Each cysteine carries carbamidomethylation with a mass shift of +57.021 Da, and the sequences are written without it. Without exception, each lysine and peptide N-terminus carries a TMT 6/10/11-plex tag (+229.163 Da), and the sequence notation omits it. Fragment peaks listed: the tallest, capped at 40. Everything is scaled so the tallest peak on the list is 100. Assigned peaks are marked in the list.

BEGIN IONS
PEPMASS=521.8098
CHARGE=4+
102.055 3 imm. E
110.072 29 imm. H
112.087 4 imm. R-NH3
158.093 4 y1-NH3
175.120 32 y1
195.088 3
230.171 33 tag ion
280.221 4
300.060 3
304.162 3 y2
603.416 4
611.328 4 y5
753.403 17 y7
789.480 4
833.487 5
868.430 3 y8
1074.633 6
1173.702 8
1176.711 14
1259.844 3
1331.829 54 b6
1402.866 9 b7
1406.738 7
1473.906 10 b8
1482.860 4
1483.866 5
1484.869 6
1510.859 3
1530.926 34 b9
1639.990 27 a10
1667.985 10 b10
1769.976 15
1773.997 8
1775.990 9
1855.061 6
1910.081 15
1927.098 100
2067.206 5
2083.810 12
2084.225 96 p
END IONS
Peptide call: KGSKQDAAGHIER
Probability: 99%
Alternative assignments: none
Elemental formula: C81[13C]12H157N24[15N]3O26; Calculated monoisotopic mass: 2083.2107 Da; Precursor mass error: -0.3 ppm; Bond coverage: 8 of 12; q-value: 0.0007; Order not fixed by the main ion series: K1-Q5

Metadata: The sample was sourced from Homo sapiens. Sample details: strain: iPSC line with NKX2-1 GFP and SFTPC tdTomato reporters; material: iPSC-derived alveolar epithelial type 2 cells; genotype: doxycycline-inducible KRAS G12D in AAVS1; extract: whole proteome; tmt mix: doxycycline vs vehicle. Digestion of the proteins employed trypsin. Mass spectrometer: Q Exactive HF-X. Charge deconvolution was applied to those fragments whose charge was readable.